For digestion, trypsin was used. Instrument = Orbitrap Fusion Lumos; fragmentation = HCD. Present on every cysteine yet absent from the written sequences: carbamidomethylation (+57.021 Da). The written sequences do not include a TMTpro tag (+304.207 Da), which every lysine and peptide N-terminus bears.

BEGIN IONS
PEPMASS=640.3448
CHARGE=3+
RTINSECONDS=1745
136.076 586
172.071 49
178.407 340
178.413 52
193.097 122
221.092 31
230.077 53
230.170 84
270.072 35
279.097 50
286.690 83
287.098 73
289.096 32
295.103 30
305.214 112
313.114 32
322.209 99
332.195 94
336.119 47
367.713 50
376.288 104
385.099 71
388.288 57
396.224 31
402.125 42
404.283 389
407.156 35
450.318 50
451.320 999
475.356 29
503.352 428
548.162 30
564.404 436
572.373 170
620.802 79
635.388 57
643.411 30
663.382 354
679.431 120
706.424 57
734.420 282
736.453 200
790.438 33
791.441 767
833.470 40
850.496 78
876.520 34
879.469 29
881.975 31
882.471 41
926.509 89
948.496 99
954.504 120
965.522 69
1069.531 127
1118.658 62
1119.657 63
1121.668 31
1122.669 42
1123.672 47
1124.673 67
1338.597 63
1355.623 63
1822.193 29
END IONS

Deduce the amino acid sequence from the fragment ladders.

The precursor has m/z 640.3448 and charge 3+, which gives a neutral mass of 1918.013 Da.

y series, read from the C-terminus, beginning at water plus a proton (19.018):
y1 451.320: +432.302 = K(+304.21)
y2 564.404: +113.084 = L/I
y3 679.431: +115.027 = D
y4 736.453: +57.022 = G
y5 850.496: +114.043 = N
y6 965.522: +115.026 = D
Difference between MH+ and the last y ion: 953.50 = a gap, not read here

b series | from N-terminus | start H+ (1.007):
b1 404.283: +403.276 = V with the terminal +304.21
b2 503.352: +99.069 = V
b3 663.382: +160.030 = C(+57.02)
b4 734.420: +71.038 = A
b5 791.441: +57.021 = G
b6 954.504: +163.063 = Y
b7 1069.531: +115.027 = D
b? 1355.623: +286.092 = a gap, not read here
From the last b ion to the whole peptide (MH+ - H2O): 545.39 = a gap that may be K(+304.21) + L/I (this step gives no order)

Answer: the peptide is VVCAGYDNGDIK, with calculated mass 1918.012 Da. The mass differences alone cannot distinguish L from I.

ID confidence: very strong
Matched peaks:
451.320 → y(1)
791.441 → b(5)
136.076 → Imm-Y
564.404 → y(2)
503.352 → b(2)
404.283 → b(1)
663.382 → b(3)
734.420 → b(4)
736.453 → y(4)
1069.531 → b(7)
193.097 → int GY-28
679.431 → y(3)
954.504 → b(6)
305.214 → cleaved tag
376.288 → a(1)
948.496 → y(6)-17
926.509 → a(6)
850.496 → y(5)
287.098 → int DNG
965.522 → y(6)
1355.623 → b(10)
1338.597 → b(10)-17
635.388 → a(3)
706.424 → a(4)
230.077 → int DN
279.097 → int YD
172.071 → int NG
336.119 → int GYD
402.125 → int DNGD
833.470 → y(5)-17
407.156 → int AGYD
289.096 → int CAG
221.092 → int GY
475.356 → a(2)